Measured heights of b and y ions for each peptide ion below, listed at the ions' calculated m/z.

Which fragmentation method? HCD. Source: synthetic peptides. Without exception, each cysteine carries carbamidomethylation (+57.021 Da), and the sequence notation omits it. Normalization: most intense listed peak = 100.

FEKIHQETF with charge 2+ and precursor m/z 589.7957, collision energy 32
166.086=100 y1+
267.134=92 y2+
277.118=79 b2+
392.211=40 b6++
396.177=5 y3+
405.213=17 b3+
451.740=18 y7++
456.732=88 b7++
507.256=67 b8++
516.261=28 y8++
518.297=39 b4+
524.235=18 y4+
655.356=66 b5+
661.294=59 y5+
774.378=23 y6+
783.415=30 b6+
902.473=85 y7+
912.457=44 b7+
1013.505=24 b8+
1031.516=36 y8+

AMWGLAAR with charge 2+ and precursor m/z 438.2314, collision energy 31
175.119=8 y1+
203.085=9 b2+
246.156=3 y2+
317.193=13 y3+
337.193=3 y6++
389.164=1 b3+
402.713=1 y7++
430.277=13 y4+
446.186=3 b4+
487.299=83 y5+
673.378=100 y6+
804.419=2 y7+

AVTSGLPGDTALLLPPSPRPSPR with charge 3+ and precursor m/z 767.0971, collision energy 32
171.113=8 b2+
175.119=1 y1+
272.160=3 b3+
359.193=2 b4+
416.214=3 b5+
447.251=1 y8++
456.257=2 y4+
495.778=9 y9++
529.298=3 b6+
552.320=3 y10++
608.862=4 y11++
626.351=1 b7+
665.404=3 y12++
700.922=3 y13++
709.410=1 y6+
751.446=15 y14++
808.960=2 y15++
837.470=4 y16++
885.997=100 y17++
893.495=1 y8+
942.539=4 y18++
971.044=10 b20++
971.049=10 y19++
990.548=6 y9+
1014.560=10 b21++
1014.565=10 y20++
1065.089=12 y21++
1103.632=1 y10+
1216.716=1 y11+

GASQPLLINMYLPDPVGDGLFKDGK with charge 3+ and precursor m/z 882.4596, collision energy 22
147.113=4 y1+
204.134=15 y2+
216.098=19 b3+
344.156=34 b4+
566.803=25 y11++
672.843=46 y13++
729.385=11 y14++
764.430=7 y7+
810.917=8 y15++
933.459=28 y17++
990.001=30 y18++
1046.543=28 y19++
1132.600=13 y11+
1151.611=100 y21++
1215.641=10 y22++
1344.679=24 y13+

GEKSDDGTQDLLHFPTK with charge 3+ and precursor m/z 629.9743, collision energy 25
147.113=10 y1+
187.071=5 b2+
248.160=2 y2+
315.166=4 b3+
315.174=4 y5++
345.213=13 y3+
371.716=3 y6++
402.198=2 b4+
428.258=5 y7++
492.282=12 y4+
517.207=10 b10++
549.801=3 y9++
628.835=12 y11++
629.341=100 y5+
686.349=6 y12++
698.821=8 b13++
742.425=13 y6+
743.862=9 y13++
772.355=38 b14++
787.378=31 y14++
851.426=13 y15++
871.405=7 b16++
970.536=7 y8+
1033.407=5 b10+

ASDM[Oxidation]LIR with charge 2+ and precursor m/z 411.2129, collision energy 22
159.076=43 b2+
175.119=39 y1+
274.103=8 b3+
274.665=6 y4++
288.203=30 y2+
332.178=38 y5++
375.694=78 y6++
401.287=35 y3+
421.139=7 b4+
534.223=10 b5+
548.323=36 y4+
647.307=4 b6+
663.349=100 y5+
750.381=38 y6+

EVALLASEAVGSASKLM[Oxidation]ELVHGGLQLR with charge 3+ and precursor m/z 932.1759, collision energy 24
175.119=7 y1+
229.118=9 b2+
300.155=33 b3+
390.727=14 y7++
413.239=45 b4+
526.324=31 b5+
597.361=22 b6+
643.389=18 y6+
684.393=12 b7+
755.432=7 y13++
780.448=26 y7+
798.948=9 y14++
813.435=5 b8+
834.467=8 y15++
837.443=5 b17++
877.983=17 y16++
879.516=12 y8+
884.472=16 b9+
906.493=76 y17++
956.028=37 y18++
958.506=12 b19++
983.541=7 b10+
991.546=35 y19++
1056.068=18 y20++
1076.570=12 b21++
1099.583=72 y21++
1105.080=6 b22++
1127.594=6 b12+
1133.591=6 b23++
1135.102=100 y22++
1191.644=53 y23++
1248.186=14 y24++
1283.705=15 y25++